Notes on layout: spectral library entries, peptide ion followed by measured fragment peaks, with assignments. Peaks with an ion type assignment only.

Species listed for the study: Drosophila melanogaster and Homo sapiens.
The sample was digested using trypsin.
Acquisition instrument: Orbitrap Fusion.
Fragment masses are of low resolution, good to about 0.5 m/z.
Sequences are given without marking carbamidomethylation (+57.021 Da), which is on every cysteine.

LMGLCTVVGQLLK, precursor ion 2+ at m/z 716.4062
(1188.49 | 30) = y11 13C
(1187.52 | 59) = y11
(1130.64 | 8) = y10
(1018.45 | 27) = y9 13C
(1017.43 | 100) = y9
(858.45 | 18) = y8 13C
(857.42 | 54) = y8
(757.51 | 18) = y7 13C
(756.36 | 33) = y7
(747.28 | 11) = a7
(707.33 | 15) = precursor-H2O²⁺
(659.74 | 8) = y12²⁺
(658.30 | 19) = y6 13C
(657.37 | 45) = y6
(559.25 | 11) = y5 13C
(558.25 | 42) = y5
(540.20 | 11) = y5-H2O
(501.27 | 11) = y4
(500.34 | 7) = y9-H2O²⁺
(415.17 | 14) = b4
(397.06 | 7) = b4-H2O
(387.15 | 35) = a4
(373.20 | 12) = y3
(302.12 | 81) = b3
(284.12 | 10) = b3-H2O
(260.13 | 15) = y2
(245.07 | 42) = b2
(242.09 | 8) = y2-H2O
(227.12 | 14) = b2-H2O
(217.12 | 76) = a2
(147.08 | 19) = y1
(129.08 | 28) = y1-H2O
Reliability: 99%

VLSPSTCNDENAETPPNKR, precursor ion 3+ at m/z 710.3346
(959.02 | 73) = y17²⁺
(915.88 | 50) = y16²⁺
(912.33 | 6) = y8
(866.93 | 24) = y15²⁺
(841.45 | 16) = y7
(823.48 | 23) = y14²⁺
(772.88 | 23) = y13²⁺
(727.35 | 5) = b7-H2O
(639.81 | 36) = y17³⁺
(612.15 | 50) = y5 13C
(611.22 | 100) = y5
(610.60 | 44) = y16³⁺
(543.18 | 9) = b10-H2O²⁺ or y14-H2O³⁺
(515.20 | 6) = y4 13C
(514.21 | 17) = y4
(306.31 | 22) = y5²⁺
(300.10 | 14) = b3
(213.15 | 47) = b2
(185.11 | 74) = a2
(175.09 | 8) = y1
(156.96 | 10) = y1-H2O
Reliability: 99%